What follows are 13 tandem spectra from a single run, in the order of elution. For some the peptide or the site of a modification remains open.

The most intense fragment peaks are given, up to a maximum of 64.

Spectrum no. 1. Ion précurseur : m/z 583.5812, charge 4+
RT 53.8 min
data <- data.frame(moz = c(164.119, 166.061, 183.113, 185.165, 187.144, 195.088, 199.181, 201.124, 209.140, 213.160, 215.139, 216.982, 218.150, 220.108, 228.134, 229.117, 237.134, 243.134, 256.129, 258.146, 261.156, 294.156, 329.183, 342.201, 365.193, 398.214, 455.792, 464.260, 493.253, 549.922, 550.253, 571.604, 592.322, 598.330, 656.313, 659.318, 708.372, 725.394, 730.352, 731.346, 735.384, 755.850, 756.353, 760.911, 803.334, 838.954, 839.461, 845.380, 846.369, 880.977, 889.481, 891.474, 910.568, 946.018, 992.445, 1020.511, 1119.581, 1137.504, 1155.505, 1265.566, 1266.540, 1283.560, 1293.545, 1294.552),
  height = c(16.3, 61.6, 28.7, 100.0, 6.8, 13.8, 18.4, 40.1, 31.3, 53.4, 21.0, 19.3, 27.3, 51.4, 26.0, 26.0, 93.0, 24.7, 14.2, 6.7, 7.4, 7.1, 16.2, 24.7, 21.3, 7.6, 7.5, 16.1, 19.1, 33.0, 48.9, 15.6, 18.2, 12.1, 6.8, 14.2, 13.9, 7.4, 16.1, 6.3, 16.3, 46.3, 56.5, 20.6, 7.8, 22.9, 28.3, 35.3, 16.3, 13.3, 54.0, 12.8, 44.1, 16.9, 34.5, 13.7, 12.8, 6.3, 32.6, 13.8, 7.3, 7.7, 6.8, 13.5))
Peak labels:
- y2+, 261.156
- y3+, 398.214
- y5+, 598.330
- y6+, 735.384
- y8+, 891.474
- y9+, 1020.511
- y10+, 1119.581
- y13++, 725.394
- y14++, 760.911
- y16++, 838.954
- y17++, 889.481
- y18++, 946.018
- b2+, 213.160
- b3+, 342.201
- y17-NH3++, 880.977
- a2+, 185.165
- int(GVA), 228.134
- int(TGV), 258.146
- int(GVH), 294.156
- int(TGVA), 329.183
- int(LHN), 365.193
- y16++ M+1, 839.461
Proposed peptides:
1. VLEVITGVATTKVEGVHSLHNK, probability 99%
Theoretical neutral mass: 2330.2958 Da; Precursor neutral mass: 2330.296 Da

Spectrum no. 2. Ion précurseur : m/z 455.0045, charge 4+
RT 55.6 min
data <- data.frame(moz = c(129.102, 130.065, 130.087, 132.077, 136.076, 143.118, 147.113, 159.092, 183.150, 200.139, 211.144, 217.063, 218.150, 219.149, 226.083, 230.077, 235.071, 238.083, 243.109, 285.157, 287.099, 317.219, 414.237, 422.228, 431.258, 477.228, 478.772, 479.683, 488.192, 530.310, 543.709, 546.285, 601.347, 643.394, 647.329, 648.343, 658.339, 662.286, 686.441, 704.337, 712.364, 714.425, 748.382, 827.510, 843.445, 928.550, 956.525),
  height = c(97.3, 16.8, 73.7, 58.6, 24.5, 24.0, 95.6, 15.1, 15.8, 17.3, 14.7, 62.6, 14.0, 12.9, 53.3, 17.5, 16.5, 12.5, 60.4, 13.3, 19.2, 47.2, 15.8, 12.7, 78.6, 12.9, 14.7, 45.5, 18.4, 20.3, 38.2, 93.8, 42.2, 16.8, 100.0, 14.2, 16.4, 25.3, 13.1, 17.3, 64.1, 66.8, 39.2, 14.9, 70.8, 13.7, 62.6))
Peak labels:
- y1+, 147.113
- y3+, 317.219
- y4+, 431.258
- y5+, 546.285
- y6+, 647.329
- y7+, 748.382
- b2+, 243.109
- b7+, 843.445
- b7++, 422.228
- b8+, 956.525
- b8++, 478.772
- y1-H2O+, 129.102
- y1-NH3+, 130.087
- y4-NH3+, 414.237
- b2-NH3+, 226.083
- b6-H2O+, 712.364
- int(PL-CO), 183.150
- int(PL), 211.144
- int(DN), 230.077
- int(NGI), 285.157
- int(DNG), 287.099
- int(YRPL), 530.310
- immonium Y, 136.076
Proposed peptides:
1. NQAYRPLLLTTDNGIK, probability 99%
Theoretical neutral mass: 1815.9843 Da; Precursor neutral mass: 1815.989 Da

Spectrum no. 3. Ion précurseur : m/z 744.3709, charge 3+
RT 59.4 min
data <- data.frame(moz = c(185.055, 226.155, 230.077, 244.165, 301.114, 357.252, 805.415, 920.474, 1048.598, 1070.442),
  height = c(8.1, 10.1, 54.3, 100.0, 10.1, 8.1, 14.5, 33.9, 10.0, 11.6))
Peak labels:
- y2+, 244.165
- y3+, 357.252
- y8+, 920.474
- b2+, 230.077
- b3+, 301.114
- b9+, 1070.442
- y2-H2O+, 226.155
Proposed peptides:
1. DNASDKYFELKGNQTYLPK, probability 90%
Theoretical neutral mass: 2230.0906 Da; Precursor neutral mass: 2230.091 Da

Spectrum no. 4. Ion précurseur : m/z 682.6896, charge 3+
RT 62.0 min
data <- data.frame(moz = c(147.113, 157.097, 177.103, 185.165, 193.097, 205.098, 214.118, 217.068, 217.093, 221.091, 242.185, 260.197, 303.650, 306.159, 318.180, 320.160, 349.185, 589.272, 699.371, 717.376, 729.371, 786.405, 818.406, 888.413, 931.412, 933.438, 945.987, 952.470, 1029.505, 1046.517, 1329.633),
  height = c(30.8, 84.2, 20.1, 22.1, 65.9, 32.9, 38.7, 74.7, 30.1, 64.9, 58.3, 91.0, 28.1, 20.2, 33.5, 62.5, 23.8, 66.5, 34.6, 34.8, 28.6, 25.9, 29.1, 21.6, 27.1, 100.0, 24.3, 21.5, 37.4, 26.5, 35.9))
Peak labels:
- y1+, 147.113
- y2+, 260.197
- y5+, 699.371
- y11+, 1329.633
- y12++, 729.371
- b2+, 157.097
- b3+, 214.118
- y2-H2O+, 242.185
- int(VGY), 320.160
Proposed peptides:
1. GVGYVLKDNASDKYFELK, probability 90%
Theoretical neutral mass: 2045.0470 Da; Precursor neutral mass: 2045.047 Da

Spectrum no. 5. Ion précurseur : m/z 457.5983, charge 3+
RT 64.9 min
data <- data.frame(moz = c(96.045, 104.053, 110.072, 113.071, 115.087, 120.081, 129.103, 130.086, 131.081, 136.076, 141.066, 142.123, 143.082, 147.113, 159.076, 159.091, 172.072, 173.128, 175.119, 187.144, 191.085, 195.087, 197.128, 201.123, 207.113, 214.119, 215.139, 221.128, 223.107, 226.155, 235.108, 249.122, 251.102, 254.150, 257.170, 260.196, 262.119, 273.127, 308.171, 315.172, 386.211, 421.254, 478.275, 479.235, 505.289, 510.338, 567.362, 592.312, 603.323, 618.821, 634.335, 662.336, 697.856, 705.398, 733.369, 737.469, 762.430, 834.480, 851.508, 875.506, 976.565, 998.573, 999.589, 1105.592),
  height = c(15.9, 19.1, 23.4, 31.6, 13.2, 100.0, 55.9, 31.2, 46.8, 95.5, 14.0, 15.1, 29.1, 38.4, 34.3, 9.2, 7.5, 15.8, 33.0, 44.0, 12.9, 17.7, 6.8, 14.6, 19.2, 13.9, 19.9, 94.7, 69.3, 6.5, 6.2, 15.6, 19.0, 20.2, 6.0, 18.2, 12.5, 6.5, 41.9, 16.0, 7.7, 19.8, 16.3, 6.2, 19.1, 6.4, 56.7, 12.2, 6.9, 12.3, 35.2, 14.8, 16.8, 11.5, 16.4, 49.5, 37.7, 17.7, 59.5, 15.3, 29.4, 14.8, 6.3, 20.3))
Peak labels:
- y1+, 147.113
- y2+, 260.196
- y3++, 187.144
- y4+, 510.338
- y5+, 567.362
- y7+, 737.469
- y8+, 851.508
- y9+, 998.573
- b2+, 159.076
- y1-H2O+, 129.103
- y1-NH3+, 130.086
- y8-NH3+, 834.480
- b2-H2O+, 141.066
- b3-H2O+, 254.150
- a2+, 131.081
- int(IGH), 308.171
- int(IGHI), 421.254
- immonium H, 110.072
- immonium F, 120.081
Proposed peptides:
1. GTLTFNGIGHIIK, probability 99%
Theoretical neutral mass: 1369.7718 Da; Precursor neutral mass: 1369.773 Da

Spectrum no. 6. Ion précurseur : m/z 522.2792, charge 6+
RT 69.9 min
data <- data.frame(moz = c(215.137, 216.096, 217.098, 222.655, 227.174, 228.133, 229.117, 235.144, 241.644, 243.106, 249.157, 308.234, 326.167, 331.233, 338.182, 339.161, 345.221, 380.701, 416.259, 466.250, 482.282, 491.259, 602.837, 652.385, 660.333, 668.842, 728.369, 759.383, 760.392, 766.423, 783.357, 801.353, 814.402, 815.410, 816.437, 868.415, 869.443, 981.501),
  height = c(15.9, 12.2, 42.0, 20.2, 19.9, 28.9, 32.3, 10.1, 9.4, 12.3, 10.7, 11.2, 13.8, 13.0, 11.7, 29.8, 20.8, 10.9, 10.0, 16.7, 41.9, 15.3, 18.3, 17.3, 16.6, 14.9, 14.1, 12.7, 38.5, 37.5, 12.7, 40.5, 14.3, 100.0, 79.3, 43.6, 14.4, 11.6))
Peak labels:
- y3+, 345.221
- y4+, 482.282
- y4++, 241.644
- y6+, 652.385
- y7+, 766.423
- y11++, 602.837
- b2+, 216.096
Proposed peptides:
1. TNGDGYKGLIHQPNTSKLPDLINGIHAVR, probability 60%
2. anything else, probability 40%
Precursor neutral mass: 3127.632 Da

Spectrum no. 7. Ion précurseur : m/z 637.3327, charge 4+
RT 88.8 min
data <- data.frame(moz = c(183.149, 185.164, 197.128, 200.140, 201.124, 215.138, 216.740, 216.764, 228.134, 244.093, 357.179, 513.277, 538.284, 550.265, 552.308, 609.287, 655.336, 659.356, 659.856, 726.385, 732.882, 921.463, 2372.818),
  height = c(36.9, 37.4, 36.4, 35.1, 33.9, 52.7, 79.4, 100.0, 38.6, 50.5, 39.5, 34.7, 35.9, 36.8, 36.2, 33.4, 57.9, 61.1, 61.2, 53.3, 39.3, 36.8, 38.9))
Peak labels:
- y5+, 609.287
- y11++, 659.356
- y12++, 732.882
- b6+, 655.336
- b7+, 726.385
- a2+, 215.138
- y11++ M+1, 659.856
Proposed peptides:
1. IEQVNAALDQFPLKEQISLM[Oxidation]DK, probability 60%
2. anything else, probability 40%
Precursor neutral mass: 2545.302 Da

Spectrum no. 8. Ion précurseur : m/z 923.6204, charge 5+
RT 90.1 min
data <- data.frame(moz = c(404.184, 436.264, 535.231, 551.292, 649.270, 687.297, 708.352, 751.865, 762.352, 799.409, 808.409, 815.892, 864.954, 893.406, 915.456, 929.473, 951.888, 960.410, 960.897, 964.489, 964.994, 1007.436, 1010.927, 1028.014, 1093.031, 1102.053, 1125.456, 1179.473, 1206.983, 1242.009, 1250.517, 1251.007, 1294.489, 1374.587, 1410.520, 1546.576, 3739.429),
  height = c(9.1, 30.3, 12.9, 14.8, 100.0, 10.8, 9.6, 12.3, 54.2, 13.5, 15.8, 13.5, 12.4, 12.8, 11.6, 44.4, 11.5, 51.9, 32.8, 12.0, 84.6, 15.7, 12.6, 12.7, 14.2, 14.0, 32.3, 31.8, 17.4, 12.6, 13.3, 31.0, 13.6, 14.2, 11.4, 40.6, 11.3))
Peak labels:
- y3+, 404.184
- y4+, 535.231
- y5+, 649.270
- y6+, 762.352
- y7+, 893.406
- y8+, 1007.436
- y10+, 1179.473
- y13+, 1546.576
- y16++, 960.410
- y17++, 1010.927
- y21++, 1251.007
- b4+, 436.264
- b18++, 964.489
- y16-NH3++, 951.888
- y21-H2O++, 1242.009
- b15-NH3++, 799.409
Proposed peptides:
1. GIHKNDKAANDHLSILEAWSYDDTPYLHDDGDNMINMDNR, probability 75%
2. GIHKNDKAANDHLSILEAWSYNDTPYLHDDGDNMINMDNR with an M+1 precursor, probability 15%
More than one peptide fits the precursor and some of the fragments.
Precursor neutral mass: 4613.066 Da

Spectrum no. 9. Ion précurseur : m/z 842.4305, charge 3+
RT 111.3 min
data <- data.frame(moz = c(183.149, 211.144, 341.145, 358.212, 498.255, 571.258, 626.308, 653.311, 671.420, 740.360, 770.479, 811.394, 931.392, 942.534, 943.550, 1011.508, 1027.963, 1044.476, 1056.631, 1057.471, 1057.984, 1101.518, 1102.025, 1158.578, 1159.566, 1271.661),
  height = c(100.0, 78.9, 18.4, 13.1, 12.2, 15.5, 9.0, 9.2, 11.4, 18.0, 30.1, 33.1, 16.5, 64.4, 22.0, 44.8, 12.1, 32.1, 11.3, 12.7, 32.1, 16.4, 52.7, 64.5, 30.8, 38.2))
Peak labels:
- y4+, 498.255
- y6+, 626.308
- y7+, 740.360
- y8+, 811.394
- y10+, 1011.508
- y11+, 1158.578
- y12+, 1271.661
- y20++, 1101.518
- b2+, 211.144
- a2+, 183.149
- int(PIF), 358.212
Proposed peptides:
1. IPIFGIC[Carbamidomethyl]MGHQLFSLANGASTYK, probability 90%
Theoretical neutral mass: 2524.2607 Da; Precursor neutral mass: 2524.270 Da

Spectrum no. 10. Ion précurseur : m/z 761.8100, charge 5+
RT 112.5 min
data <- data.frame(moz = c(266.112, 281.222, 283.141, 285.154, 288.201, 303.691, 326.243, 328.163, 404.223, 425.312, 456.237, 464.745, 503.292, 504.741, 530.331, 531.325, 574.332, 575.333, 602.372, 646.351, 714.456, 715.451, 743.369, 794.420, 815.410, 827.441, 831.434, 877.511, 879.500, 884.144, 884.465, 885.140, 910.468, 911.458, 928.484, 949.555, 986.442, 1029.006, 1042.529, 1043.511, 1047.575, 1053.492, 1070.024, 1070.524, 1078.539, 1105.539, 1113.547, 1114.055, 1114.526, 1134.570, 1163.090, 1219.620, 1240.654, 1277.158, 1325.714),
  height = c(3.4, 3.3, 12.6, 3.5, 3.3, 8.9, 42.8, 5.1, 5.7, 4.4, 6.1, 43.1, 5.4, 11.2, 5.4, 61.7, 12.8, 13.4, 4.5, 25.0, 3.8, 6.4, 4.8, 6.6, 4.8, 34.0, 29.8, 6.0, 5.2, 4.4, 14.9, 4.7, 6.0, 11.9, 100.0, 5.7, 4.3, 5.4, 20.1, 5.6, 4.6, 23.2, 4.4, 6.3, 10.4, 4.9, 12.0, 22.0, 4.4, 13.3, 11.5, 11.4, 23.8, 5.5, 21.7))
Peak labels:
- y2+, 288.201
- y5+, 531.325
- y6+, 646.351
- y8+, 831.434
- y9+, 928.484
- y9++, 464.745
- y10+, 1042.529
- y13+, 1325.714
- b3+, 326.243
- b4+, 425.312
- b23++, 1240.654
- b23+++, 827.441
- b25+++, 884.144
- y7-NH3+, 743.369
- y9-H2O+, 910.468
- y9-NH3+, 911.458
- y9-NH3++, 456.237
- int(NPA), 283.141
- int(GIN), 285.154
Proposed peptides:
1. VLLVSPFDKSSLKDIEHAINASDIGINPANDGSVIR, probability 90%
Theoretical neutral mass: 3804.0058 Da; Precursor neutral mass: 3804.014 Da
Likely also present: NNVASVTFADNEAAYLAGIAAAK/3 at m/z 761.05, with b3+ 328.163, y6+ 530.331, y8+ 714.456, y9+ 877.511

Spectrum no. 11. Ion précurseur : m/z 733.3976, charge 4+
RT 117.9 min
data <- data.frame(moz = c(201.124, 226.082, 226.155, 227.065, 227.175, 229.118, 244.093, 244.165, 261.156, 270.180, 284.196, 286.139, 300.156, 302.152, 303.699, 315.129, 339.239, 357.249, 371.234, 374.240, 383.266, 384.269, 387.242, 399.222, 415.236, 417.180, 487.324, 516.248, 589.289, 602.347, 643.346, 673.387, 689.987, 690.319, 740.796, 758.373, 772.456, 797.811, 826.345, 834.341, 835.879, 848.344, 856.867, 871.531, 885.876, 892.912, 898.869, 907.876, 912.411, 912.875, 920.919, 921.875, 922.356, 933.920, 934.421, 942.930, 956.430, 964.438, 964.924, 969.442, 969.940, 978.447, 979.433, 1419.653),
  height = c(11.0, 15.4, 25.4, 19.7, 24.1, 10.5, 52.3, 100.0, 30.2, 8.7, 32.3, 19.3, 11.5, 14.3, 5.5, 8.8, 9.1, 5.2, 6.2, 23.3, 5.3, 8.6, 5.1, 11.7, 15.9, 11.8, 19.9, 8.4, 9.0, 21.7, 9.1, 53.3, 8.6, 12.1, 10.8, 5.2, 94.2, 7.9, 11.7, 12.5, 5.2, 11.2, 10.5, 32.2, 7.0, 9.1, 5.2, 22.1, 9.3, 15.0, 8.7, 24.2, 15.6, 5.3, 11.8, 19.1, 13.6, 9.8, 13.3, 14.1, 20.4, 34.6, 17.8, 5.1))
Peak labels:
- y2+, 261.156
- y3+, 374.240
- y4+, 487.324
- y4++, 244.165
- y5+, 602.347
- y6+, 673.387
- y7+, 772.456
- y8+, 871.531
- b2+, 227.175
- b3+, 284.196
- b4+, 415.236
- b6+, 643.346
- a4+, 387.242
- int(SL), 201.124
- int(ID), 229.118
- int(VVA), 270.180
- int(VAD), 286.139
- int(ADI), 300.156
- int(LGM), 302.152
- int(LVVA), 383.266
- int(VADI), 399.222
- int(GMID), 417.180
Proposed peptides:
1. LLGMIDVESLNNNYKQNLVVADILNK, probability 90%
Theoretical neutral mass: 2929.5583 Da; Precursor neutral mass: 2929.561 Da

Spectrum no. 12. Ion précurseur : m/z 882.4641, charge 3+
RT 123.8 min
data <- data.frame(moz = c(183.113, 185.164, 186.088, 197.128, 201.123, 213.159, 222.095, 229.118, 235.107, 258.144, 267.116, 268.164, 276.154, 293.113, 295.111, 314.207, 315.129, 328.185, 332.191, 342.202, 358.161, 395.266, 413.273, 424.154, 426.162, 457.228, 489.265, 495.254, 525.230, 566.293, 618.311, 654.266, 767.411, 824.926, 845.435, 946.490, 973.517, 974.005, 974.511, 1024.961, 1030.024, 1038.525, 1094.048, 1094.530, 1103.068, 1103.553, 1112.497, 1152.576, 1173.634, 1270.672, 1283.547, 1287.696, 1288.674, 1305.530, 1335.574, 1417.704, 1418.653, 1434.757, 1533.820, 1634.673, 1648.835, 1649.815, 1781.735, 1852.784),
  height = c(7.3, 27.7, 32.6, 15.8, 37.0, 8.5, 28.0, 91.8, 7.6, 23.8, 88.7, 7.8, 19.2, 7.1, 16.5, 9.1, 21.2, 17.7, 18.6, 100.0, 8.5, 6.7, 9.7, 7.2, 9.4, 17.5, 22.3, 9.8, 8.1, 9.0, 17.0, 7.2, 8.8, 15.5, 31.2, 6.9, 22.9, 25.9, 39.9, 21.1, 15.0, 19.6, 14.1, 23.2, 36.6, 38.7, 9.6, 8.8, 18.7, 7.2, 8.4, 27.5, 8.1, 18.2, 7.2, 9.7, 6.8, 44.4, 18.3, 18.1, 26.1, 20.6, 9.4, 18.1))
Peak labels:
- y2+, 276.154
- y4+, 489.265
- y5+, 618.311
- y7+, 845.435
- y8+, 973.517
- y10+, 1173.634
- y11+, 1287.696
- y12+, 1434.757
- y13+, 1533.820
- y13++, 767.411
- y14+, 1648.835
- y14++, 824.926
- y17++, 974.005
- y18++, 1038.525
- y19++, 1103.068
- y20++, 1152.576
- b2+, 229.118
- b3+, 342.202
- y2-H2O+, 258.144
- y11-NH3+, 1270.672
- y12-NH3+, 1417.704
- y18-NH3++, 1030.024
- y19-H2O++, 1094.048
- b10-H2O+, 1094.530
- a2+, 201.123
- a3+, 314.207
- int(LV-CO), 185.164
- int(GQ), 186.088
- int(LV), 213.159
- int(EGQ), 315.129
- int(DLV), 328.185
- int(VEE), 358.161
- int(DLVE), 457.228
- y17++ M+1, 974.511
Proposed peptides:
1. LDLVEEGQLDVFNSLKNIENVEK, probability 99%
Theoretical neutral mass: 2644.3596 Da; Precursor neutral mass: 2644.370 Da

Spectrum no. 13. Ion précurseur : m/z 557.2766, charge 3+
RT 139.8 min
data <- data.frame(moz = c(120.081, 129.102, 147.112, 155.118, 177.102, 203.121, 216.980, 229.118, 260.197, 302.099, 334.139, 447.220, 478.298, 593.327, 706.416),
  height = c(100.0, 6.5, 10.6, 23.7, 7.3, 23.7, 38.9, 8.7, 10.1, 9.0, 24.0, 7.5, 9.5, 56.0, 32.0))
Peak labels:
- y1+, 147.112
- y2+, 260.197
- y4+, 478.298
- y5+, 593.327
- y6+, 706.416
- y1-H2O+, 129.102
- a2+, 203.121
- int(LD), 229.118
- int(DGE), 302.099
- int(DAF), 334.139
- int(FIDA), 447.220
- immonium F, 120.081
Proposed peptides:
1. VMDGELDGFIDAFLK, probability 90%
Theoretical neutral mass: 1668.8069 Da; Precursor neutral mass: 1668.808 Da

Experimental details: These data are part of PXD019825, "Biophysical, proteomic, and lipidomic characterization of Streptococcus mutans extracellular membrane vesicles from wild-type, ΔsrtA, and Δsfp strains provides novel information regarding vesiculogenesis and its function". The sample analysed here came from Streptococcus mutans serotype C. Conditions of this sample: material: cytoplasmic membrane; medium: Terleckyj defined medium; genotype: srtA deletion. Digestion: trypsin. Measured on Q Exactive HF.